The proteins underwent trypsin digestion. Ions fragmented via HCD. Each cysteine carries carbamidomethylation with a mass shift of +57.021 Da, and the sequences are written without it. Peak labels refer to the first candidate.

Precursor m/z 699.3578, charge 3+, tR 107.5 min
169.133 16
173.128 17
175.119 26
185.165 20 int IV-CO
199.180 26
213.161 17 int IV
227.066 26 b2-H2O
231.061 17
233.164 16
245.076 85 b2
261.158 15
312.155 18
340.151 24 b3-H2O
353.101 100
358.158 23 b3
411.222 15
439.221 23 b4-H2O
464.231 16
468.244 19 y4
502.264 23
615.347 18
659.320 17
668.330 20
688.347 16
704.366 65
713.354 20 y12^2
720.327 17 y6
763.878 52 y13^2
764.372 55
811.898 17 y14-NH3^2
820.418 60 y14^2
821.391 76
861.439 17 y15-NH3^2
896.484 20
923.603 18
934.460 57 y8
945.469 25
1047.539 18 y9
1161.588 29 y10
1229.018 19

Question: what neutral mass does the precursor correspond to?
2095.052 Da. Working: subtract the proton mass 1.00728 from the m/z, then multiply by 3.

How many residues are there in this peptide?
Residues: 18.

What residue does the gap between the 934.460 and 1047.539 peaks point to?
The interval measures 113.079 and matches leucine or isoleucine (L/I), residue mass 113.084.

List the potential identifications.
Q[Deamidated]DIVLTTYNILTHDYGTK
Probability: 0.99

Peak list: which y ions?
y4, y6, y8, y9, y10, y12, y13 and y14.